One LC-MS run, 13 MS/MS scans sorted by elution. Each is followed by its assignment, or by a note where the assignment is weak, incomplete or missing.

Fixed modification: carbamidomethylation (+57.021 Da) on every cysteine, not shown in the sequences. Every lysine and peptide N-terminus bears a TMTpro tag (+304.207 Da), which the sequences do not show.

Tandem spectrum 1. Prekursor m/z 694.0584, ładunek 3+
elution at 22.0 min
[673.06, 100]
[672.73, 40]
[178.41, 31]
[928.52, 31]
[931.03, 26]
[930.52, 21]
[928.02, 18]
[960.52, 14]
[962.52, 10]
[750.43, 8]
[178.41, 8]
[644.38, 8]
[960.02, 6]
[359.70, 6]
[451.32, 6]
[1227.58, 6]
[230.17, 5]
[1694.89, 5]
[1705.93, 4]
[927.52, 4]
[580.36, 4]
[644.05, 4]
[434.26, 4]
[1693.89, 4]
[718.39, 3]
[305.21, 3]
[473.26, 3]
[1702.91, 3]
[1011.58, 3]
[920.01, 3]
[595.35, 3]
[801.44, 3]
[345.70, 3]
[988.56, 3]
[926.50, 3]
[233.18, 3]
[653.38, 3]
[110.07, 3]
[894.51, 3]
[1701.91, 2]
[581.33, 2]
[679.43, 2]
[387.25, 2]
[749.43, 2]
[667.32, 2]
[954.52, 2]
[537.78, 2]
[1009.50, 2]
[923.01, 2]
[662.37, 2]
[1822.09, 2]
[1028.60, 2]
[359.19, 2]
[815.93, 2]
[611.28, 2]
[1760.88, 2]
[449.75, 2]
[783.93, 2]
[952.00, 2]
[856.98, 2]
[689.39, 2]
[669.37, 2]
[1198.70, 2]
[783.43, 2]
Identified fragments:
  451.32 y(1) +K
  580.36 y(2) +E
  679.43 y(3) +V
  434.26 b(1) +E
  662.37 b(3) +VE
  1028.60 b(6) +RPL
  988.56 y(6)-CH4SO
  1198.70 y(8)-CH4SO
  801.44 b(4)-NH3
  449.75 b(5)-NH3^2
  1011.58 b(6)-NH3
  672.73 p-CH4SO^3
  305.21 whole tag
Interpretation: EVERPLPM[Oxidation]EVEK
P(correct): 85%
Theoretical neutral mass: 2079.1531 Da | Precursor mass error: +0.1 ppm | Neutral mass: 2079.153 Da | Termini: one end was not made by the enzyme | Order taken from the database: V2-E3, R4-L6, P7-E9

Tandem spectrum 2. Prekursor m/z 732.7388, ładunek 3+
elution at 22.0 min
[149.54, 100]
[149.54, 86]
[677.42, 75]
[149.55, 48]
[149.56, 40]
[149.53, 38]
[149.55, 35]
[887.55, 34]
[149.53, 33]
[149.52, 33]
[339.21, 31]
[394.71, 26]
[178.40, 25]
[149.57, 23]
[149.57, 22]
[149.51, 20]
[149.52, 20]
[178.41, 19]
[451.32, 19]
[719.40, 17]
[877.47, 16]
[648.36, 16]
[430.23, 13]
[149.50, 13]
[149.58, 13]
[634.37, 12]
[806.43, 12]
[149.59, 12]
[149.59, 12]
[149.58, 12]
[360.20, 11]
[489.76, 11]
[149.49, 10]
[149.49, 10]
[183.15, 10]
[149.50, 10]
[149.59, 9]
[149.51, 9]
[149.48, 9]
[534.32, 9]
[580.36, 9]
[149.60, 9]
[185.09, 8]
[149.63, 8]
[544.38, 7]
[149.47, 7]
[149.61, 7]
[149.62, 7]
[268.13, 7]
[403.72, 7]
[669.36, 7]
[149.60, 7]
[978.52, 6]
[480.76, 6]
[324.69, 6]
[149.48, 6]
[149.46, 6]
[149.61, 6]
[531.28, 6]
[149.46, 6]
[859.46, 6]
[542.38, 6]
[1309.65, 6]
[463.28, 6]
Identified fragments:
  451.32 y(1) +K
  580.36 y(2) +E
  677.42 y(3) +P
  339.21 y(3)^2
  887.55 y(5) +PL
  463.28 b(2) +SA
  534.32 b(3) +A
  648.36 b(4) +N
  719.40 b(5) +A
  806.43 b(6) +S
  877.47 b(7) +A
  978.52 b(8) +T
  1309.65 b(11) +TTE
  859.46 b(7)-H2O
Interpretation: SAANASATTTEPLPEK
P(correct): 99%
Theoretical neutral mass: 2195.1931 Da | Precursor mass error: +0.7 ppm | Neutral mass: 2195.195 Da | Termini: one end was not made by the enzyme | Order taken from the database: S1-A2, T9-E11, P12-L13

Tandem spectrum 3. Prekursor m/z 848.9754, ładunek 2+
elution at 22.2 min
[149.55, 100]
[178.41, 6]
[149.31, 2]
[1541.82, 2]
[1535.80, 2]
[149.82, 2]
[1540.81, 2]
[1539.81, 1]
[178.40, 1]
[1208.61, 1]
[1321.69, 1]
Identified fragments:
  1208.61 y(16)
  1321.69 y(17) +L
Interpretation: ALGGGGAGPPVVGGGGGR
P(correct): 60%
Neutral mass: 1695.936 Da

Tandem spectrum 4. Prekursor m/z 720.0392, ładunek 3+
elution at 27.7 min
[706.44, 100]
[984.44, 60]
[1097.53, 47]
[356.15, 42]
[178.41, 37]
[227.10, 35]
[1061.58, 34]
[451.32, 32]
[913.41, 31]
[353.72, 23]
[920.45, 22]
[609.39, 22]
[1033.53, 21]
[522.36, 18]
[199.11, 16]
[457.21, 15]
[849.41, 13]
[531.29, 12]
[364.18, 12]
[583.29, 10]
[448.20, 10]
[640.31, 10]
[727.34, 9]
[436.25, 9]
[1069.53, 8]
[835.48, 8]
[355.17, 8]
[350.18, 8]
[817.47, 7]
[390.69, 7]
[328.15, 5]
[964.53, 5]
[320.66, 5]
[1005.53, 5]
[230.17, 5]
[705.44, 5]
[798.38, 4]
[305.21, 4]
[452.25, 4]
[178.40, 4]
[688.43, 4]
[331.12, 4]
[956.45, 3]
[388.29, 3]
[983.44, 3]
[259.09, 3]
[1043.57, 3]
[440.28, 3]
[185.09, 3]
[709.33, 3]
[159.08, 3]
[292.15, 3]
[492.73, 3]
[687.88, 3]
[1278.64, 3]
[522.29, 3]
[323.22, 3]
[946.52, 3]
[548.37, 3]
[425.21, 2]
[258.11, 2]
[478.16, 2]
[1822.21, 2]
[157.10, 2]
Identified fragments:
  451.32 y(1) +K
  522.36 y(2) +A
  609.39 y(3) +S
  706.44 y(4) +P
  353.72 y(4)^2
  835.48 y(5) +E
  964.53 y(6) +E
  1061.58 y(7) +P
  531.29 y(7)^2
  452.25 b(1) +M[Oxidation]
  583.29 b(2) +M
  640.31 b(3) +G
  727.34 b(4) +S
  798.38 b(5) +A
  913.41 b(6) +D
  984.44 b(7) +A
  1097.53 b(8) +L
  688.43 y(4)-H2O
  817.47 y(5)-H2O
  946.52 y(6)-H2O
  1043.57 y(7)-H2O
  522.29 y(7)-H2O^2
  709.33 b(4)-H2O
  849.41 b(6)-CH4SO
  920.45 b(7)-CH4SO
  1033.53 b(8)-CH4SO
  956.45 a(7)
  1069.53 a(8)
  157.10 int PS-CO
  159.08 int SA
  185.09 int PS
  199.11 int PE-CO
  227.10 int PE
  258.11 int ADA
  259.09 int EE
  331.12 int GSAD
  356.15 int PEE
  305.21 whole tag
Interpretation: M[Oxidation]MGSADALPEEPSAK
P(correct): 50%
Close rivals: MM[Oxidation]GSADALPEEPSAK - 50%
Positional isomers that this scan does not fully resolve.
Neutral mass: 2157.096 Da

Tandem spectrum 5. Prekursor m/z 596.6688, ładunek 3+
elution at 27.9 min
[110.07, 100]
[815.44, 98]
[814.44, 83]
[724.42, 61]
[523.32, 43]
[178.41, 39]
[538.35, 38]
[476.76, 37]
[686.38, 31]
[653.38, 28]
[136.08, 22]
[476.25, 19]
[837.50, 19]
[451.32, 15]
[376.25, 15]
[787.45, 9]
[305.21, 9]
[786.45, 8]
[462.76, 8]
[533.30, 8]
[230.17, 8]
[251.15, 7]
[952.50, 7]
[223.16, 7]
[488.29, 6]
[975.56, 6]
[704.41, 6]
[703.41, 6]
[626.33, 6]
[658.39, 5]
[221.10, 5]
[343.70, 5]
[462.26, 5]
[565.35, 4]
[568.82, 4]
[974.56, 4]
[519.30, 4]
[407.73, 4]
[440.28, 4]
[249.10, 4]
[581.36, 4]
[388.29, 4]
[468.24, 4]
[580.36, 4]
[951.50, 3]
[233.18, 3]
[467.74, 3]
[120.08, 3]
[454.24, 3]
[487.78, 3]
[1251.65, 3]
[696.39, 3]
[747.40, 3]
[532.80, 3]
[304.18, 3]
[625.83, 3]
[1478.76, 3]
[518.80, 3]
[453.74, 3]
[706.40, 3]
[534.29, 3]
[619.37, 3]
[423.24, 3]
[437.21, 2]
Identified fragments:
  451.32 y(1) +K
  538.35 y(2) +S
  653.38 y(3) +D
  724.42 y(4) +A
  837.50 y(5) +L
  974.56 y(6) +H
  487.78 y(6)^2
  376.25 b(1) +A
  523.32 b(2) +F
  686.38 b(3) +Y
  814.44 b(4) +Q
  951.50 b(5) +H
  476.25 b(5)^2
  532.80 b(6)^2 +L
  625.83 b(8)^2 +AD
  706.40 y(4)-H2O
  467.74 b(5)-NH3^2
  658.39 a(3)
  786.45 a(4)
  223.16 int HL-CO
  251.15 int HL
  437.21 int HLAD
  110.07 imm(H)
  120.08 imm(F)
  136.08 imm(Y)
  305.21 whole tag
  468.24 b(5)-NH3^2 iso1
Interpretation: AFYQHLADSK
P(correct): 99%
Theoretical neutral mass: 1786.9863 Da | Precursor mass error: -1.0 ppm | Neutral mass: 1786.985 Da | Termini: one end was not made by the enzyme | Order taken from the database: none

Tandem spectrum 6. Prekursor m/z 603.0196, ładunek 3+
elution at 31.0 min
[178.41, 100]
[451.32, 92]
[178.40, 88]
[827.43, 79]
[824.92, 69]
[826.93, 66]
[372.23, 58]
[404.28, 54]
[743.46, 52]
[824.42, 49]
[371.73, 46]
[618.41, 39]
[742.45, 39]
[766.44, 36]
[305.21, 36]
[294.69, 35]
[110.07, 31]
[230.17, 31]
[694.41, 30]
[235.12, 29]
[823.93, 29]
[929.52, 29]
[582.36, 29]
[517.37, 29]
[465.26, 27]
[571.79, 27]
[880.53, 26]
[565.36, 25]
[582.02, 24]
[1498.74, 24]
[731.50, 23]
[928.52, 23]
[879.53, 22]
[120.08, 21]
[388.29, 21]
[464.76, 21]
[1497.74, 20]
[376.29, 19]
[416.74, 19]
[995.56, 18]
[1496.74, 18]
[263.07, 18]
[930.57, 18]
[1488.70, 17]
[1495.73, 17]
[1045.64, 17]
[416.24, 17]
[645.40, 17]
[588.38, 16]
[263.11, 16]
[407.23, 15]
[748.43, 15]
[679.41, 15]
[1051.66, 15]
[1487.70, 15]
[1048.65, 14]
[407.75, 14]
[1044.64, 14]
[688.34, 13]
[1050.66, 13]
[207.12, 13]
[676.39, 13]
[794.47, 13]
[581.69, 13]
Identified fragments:
  451.32 y(1) +K
  588.38 y(2) +H
  294.69 y(2)^2
  645.40 y(3) +G
  742.45 y(4) +P
  371.73 y(4)^2
  928.52 y(6) +DA
  464.76 y(6)^2
  404.28 b(1) +V
  517.37 b(2) +I
  618.41 b(3) +T
  731.50 b(4) +L
  376.29 a(1)
  110.07 imm(H)
  305.21 whole tag
  372.23 y(4)^2 iso1
  465.26 y(6)^2 iso1
  743.46 y(4) iso1
  929.52 y(6) iso1
Interpretation: VITLM[Oxidation]DAPGHK with an M+1 precursor
P(correct): 98%
Theoretical neutral mass: 1805.0366 Da | Neutral mass: 1806.037 Da (M+1 peak) | Order taken from the database: D6-A7

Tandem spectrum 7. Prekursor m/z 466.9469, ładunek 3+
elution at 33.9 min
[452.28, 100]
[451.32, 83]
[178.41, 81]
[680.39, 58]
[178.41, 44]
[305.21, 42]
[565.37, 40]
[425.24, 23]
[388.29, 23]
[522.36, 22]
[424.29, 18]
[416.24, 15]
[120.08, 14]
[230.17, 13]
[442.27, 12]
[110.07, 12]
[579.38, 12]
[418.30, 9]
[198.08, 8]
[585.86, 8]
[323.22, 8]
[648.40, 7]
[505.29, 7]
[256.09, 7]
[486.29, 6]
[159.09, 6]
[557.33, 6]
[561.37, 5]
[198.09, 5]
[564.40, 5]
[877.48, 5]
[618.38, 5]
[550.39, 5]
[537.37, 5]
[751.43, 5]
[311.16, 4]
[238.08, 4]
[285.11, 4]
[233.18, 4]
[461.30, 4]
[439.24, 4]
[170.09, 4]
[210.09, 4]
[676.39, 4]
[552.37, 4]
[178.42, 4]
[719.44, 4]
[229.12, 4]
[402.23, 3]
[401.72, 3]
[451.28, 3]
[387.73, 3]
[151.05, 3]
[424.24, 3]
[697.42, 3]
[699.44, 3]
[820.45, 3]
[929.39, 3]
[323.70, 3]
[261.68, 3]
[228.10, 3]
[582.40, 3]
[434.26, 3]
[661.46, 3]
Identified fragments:
  451.32 y(1) +K
  522.36 y(2) +A
  261.68 y(2)^2
  579.38 y(3) +G
  648.40 y(4) +S[Dehydrated]
  719.44 y(5) +A
  452.28 b(1) +F
  565.37 b(2) +L
  680.39 b(3) +D
  751.43 b(4) +A
  820.45 b(5) +S[Dehydrated]
  877.48 b(6) +G
  561.37 y(3)-H2O
  424.29 a(1)
  537.37 a(2)
  198.09 int AS[Dehydrated]G
  229.12 int LD
  238.08 int DAS[Dehydrated]-H2O
  256.09 int DAS[Dehydrated]
  120.08 imm(F)
  305.21 whole tag
Interpretation: FLDAS[Dehydrated]GAK
P(correct): 90%
Theoretical neutral mass: 1397.8164 Da | Precursor mass error: +1.8 ppm | Neutral mass: 1397.819 Da | Order taken from the database: none

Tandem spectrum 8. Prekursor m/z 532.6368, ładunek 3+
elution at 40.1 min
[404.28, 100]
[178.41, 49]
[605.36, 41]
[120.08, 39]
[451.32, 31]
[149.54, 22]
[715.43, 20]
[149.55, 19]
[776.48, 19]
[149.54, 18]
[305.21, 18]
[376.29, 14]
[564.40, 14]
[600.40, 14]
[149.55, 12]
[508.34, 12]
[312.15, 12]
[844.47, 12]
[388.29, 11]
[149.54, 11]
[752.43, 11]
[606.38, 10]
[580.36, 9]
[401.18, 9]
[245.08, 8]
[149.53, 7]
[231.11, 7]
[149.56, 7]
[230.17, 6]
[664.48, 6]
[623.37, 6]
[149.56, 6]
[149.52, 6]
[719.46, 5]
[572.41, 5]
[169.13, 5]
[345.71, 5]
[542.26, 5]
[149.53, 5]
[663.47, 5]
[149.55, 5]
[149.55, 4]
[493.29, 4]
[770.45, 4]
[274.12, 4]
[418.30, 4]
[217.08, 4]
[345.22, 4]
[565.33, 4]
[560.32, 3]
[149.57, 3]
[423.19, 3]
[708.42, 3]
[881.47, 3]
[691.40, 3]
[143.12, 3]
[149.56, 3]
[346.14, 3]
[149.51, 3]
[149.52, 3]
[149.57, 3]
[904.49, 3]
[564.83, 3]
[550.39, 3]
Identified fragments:
  451.32 y(1) +K
  508.34 y(2) +G
  605.36 y(3) +D[Dehydrated]
  752.43 y(4) +F
  881.47 y(5) +E
  404.28 b(1) +V
  600.40 b(3) +PV
  715.43 b(4) +D
  844.47 b(5) +E
  376.29 a(1)
  572.41 a(3)
  217.08 int DE-CO
  245.08 int DE
  312.15 int PVD
  120.08 imm(F)
  305.21 whole tag
Interpretation: VPVDEFD[Dehydrated]GK
P(correct): 85%
Theoretical neutral mass: 1594.8852 Da | Precursor mass error: +2.1 ppm | Neutral mass: 1594.889 Da | Order taken from the database: P2-V3

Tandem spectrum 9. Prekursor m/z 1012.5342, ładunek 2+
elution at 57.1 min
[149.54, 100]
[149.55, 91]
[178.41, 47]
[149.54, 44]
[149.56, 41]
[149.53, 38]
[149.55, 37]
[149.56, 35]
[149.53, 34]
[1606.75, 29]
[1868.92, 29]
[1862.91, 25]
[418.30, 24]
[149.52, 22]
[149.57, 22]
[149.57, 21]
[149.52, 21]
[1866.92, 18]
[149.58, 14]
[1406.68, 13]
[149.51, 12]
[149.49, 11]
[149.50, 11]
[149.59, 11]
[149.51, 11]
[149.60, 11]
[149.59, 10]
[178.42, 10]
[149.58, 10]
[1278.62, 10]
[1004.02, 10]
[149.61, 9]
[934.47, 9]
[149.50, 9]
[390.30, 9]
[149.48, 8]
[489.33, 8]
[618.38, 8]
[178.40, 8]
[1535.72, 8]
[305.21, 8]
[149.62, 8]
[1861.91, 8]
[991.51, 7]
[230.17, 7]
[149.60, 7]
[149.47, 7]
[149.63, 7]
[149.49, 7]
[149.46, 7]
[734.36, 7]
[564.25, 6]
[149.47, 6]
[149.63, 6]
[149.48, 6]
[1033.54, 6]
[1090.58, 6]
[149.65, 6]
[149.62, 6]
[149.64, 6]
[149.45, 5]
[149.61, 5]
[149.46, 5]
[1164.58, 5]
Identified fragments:
  564.25 y(5)
  734.36 y(7) +AV
  934.47 y(9) +SI
  1033.54 y(10) +V
  1164.58 y(11) +M
  1278.62 y(12) +N
  1406.68 y(13) +Q
  1535.72 y(14) +E
  1606.75 y(15) +A
  418.30 b(1) +I
  489.33 b(2) +A
  618.38 b(3) +E
  991.51 b(6) +QNM
  1090.58 b(7) +V
  390.30 a(1)
  1004.02 p-NH3^2
  305.21 whole tag
Interpretation: IAEQNMVSIAVGCATR
P(correct): 99%
Theoretical neutral mass: 2023.0515 Da | Precursor mass error: +1.1 ppm | Neutral mass: 2023.054 Da | Termini: one end was not made by the enzyme | Order taken from the database: S8-I9, A10-V11, G12-R16

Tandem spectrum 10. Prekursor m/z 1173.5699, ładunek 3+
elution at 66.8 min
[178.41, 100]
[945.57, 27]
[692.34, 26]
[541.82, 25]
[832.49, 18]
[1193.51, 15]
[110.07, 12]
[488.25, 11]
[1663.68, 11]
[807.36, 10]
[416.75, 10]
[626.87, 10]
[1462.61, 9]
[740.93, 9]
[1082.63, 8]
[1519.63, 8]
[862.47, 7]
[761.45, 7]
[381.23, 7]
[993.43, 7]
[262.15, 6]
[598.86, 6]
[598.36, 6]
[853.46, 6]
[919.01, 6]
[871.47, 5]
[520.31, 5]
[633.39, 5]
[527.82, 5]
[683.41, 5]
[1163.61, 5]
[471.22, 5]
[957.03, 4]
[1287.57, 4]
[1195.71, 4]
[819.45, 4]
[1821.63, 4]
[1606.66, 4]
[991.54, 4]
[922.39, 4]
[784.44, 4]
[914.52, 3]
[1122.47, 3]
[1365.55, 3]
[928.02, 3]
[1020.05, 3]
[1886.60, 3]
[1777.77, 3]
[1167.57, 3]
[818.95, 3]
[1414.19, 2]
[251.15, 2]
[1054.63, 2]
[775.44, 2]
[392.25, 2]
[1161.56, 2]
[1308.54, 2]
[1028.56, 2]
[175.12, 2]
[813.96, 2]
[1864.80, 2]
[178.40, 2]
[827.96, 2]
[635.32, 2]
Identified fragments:
  175.12 y(1) +R
  262.15 y(2) +S
  488.25 y(4) +PE
  635.32 y(5) +F
  692.34 y(6) +G
  807.36 y(7) +D
  922.39 y(8) +D
  993.43 y(9) +A
  1122.47 y(10) +E
  1193.51 y(11) +A
  1308.54 y(12) +D
  1365.55 y(13) +G
  1462.61 y(14) +P
  1519.63 y(15) +G
  1606.66 y(16) +S
  1663.68 y(17) +G
  392.25 b(1) +S
  520.31 b(2) +Q
  633.39 b(3) +L
  761.45 b(4) +Q
  832.49 b(5) +A
  945.57 b(6) +L
  1082.63 b(7) +H
  541.82 b(7)^2
  1195.71 b(8) +I
  598.36 b(8)^2
  626.87 b(9)^2 +G
  683.41 b(10)^2 +L
  740.93 b(11)^2 +D
  784.44 b(12)^2 +S
  827.96 b(13)^2 +S
  871.47 b(14)^2 +S
  928.02 b(15)^2 +I
  1028.56 b(18)^2 +GSG
  471.22 y(4)-NH3
  775.44 b(12)-H2O^2
  818.95 b(13)-H2O^2
  862.47 b(14)-H2O^2
  919.01 b(15)-H2O^2
  991.54 b(17)-NH3^2
  1054.63 a(7)
  1167.57 p-NH3^3
  251.15 int LH
  110.07 imm(H)
  598.86 b(8)^2 iso1
  819.45 b(13)-H2O^2 iso1
Interpretation: SQLQALHIGLDSSSIGSGPGDAEADDGFPESR with an M+1 precursor
P(correct): 99%
Theoretical neutral mass: 3516.6929 Da | Neutral mass: 3517.688 Da (M+1 peak) | Order taken from the database: P29-E30

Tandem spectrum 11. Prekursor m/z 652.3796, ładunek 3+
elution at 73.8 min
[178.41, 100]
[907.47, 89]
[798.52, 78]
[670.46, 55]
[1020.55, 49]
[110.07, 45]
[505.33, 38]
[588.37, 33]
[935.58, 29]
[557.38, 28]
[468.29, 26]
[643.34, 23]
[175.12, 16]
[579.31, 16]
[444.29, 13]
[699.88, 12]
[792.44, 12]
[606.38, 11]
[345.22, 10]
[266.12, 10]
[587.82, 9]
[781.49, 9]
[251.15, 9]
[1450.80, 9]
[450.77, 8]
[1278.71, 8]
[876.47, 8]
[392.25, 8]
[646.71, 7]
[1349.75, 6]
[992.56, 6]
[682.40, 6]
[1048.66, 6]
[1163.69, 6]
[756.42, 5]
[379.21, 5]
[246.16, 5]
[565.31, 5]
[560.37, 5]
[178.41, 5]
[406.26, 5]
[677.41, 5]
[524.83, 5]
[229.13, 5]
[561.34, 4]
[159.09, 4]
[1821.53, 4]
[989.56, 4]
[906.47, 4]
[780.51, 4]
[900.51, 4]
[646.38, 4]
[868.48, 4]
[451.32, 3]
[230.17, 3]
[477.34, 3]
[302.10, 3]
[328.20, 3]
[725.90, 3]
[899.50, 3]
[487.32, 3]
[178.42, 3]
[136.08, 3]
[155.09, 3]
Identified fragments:
  175.12 y(1) +R
  246.16 y(2) +A
  345.22 y(3) +V
  444.29 y(4) +V
  557.38 y(5) +L
  670.46 y(6) +L
  798.52 y(7) +Q
  935.58 y(8) +H
  468.29 y(8)^2
  1048.66 y(9) +L
  524.83 y(9)^2
  1163.69 y(10) +D
  1278.71 y(11) +D
  1349.75 y(12) +A
  1450.80 y(13) +T
  725.90 y(13)^2
  392.25 b(1) +S
  505.33 b(2) +I
  606.38 b(3) +T
  677.41 b(4) +A
  792.44 b(5) +D
  907.47 b(6) +D
  1020.55 b(7) +L
  579.31 b(8)^2 +H
  643.34 b(9)^2 +Q
  699.88 b(10)^2 +L
  756.42 b(11)^2 +L
  229.13 y(2)-NH3
  328.20 y(3)-NH3
  781.49 y(7)-NH3
  487.32 b(2)-H2O
  588.37 b(3)-H2O
  477.34 a(2)
  992.56 a(7)
  646.38 p-H2O^3
  646.71 p-NH3^3
  251.15 int LH
  266.12 int HQ
  302.10 int ADD
  379.21 int LHQ
  110.07 imm(H)
Interpretation: SITADDLHQLLVVAR
P(correct): 99%
Theoretical neutral mass: 1954.1172 Da | Precursor mass error: -0.1 ppm | Neutral mass: 1954.117 Da | Termini: one end was not made by the enzyme | Order taken from the database: none

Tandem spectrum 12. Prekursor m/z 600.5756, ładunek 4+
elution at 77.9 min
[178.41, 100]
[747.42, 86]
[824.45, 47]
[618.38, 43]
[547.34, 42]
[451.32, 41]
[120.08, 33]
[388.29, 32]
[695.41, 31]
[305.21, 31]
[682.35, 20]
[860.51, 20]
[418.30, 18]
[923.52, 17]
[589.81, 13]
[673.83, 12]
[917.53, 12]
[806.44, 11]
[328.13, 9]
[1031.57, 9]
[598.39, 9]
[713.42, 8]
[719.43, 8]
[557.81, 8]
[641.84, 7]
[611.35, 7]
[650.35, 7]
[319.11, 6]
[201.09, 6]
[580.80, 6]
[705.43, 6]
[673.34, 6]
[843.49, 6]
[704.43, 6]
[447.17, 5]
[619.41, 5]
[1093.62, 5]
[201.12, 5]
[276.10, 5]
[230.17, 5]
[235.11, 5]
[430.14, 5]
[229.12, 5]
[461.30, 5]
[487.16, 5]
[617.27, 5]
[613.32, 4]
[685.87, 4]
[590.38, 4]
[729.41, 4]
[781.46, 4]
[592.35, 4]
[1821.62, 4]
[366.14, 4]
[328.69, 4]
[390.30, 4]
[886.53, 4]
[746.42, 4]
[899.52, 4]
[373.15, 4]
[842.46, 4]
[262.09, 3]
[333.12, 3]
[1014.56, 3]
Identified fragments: none
Interpretation: unassigned
Neutral mass: 2398.273 Da

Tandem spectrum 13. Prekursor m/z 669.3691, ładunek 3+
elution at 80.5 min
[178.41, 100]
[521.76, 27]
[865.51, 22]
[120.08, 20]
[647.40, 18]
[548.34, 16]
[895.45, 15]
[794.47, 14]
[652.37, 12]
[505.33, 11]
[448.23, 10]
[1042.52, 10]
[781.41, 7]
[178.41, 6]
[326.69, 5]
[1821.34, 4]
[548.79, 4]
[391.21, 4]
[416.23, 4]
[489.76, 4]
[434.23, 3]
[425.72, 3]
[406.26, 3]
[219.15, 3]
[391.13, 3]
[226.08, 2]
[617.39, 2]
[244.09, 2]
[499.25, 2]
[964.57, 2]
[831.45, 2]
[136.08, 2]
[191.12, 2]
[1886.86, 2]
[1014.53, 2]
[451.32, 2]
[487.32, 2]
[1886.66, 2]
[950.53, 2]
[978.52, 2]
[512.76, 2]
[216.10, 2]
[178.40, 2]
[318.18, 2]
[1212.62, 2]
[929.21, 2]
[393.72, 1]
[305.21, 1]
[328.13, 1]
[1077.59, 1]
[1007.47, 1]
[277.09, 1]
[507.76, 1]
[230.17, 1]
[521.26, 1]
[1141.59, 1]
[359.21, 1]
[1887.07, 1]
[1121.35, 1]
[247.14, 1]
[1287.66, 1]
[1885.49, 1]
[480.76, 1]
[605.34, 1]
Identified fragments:
  451.32 y(1) +K
  548.34 y(2) +D[Dehydrated]
  647.40 y(3) +V
  794.47 y(4) +F
  865.51 y(5) +A
  964.57 y(6) +V
  406.26 b(1) +T
  505.33 b(2) +V
  652.37 b(3) +M[Oxidation]
  781.41 b(4) +E
  895.45 b(5) +N
  1042.52 b(6) +F
  1141.59 b(7) +V
  1212.62 b(8) +A
  487.32 b(2)-H2O
  831.45 b(5)-CH4SO
  978.52 b(6)-CH4SO
  1077.59 b(7)-CH4SO
  1014.53 a(6)
  318.18 int FVA
  391.13 int M[Oxidation]EN
  120.08 imm(F)
  305.21 whole tag
Interpretation: TVM[Oxidation]ENFVAFVD[Dehydrated]K
P(correct): 90%
Theoretical neutral mass: 2005.0840 Da | Precursor mass error: +0.7 ppm | Neutral mass: 2005.085 Da | Order taken from the database: none

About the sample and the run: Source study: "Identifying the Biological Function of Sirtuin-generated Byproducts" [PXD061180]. Sample species: Homo sapiens. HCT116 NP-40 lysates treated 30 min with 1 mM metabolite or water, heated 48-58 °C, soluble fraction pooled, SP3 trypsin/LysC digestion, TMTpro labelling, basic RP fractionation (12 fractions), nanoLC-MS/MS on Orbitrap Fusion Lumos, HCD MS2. Recorded for this sample: strain: HCT116; material: cell lysate; extract: soluble fraction after 48-58 °C heat gradient; multiplexed treatments: water control, O-acetyl-ADP-ribose, ADP-ribose, nicotinamide, NAD, AMP (1 mM each). Enzyme: trypsin. The instrument in this experiment was Orbitrap Fusion Lumos; ions were fragmented by HCD.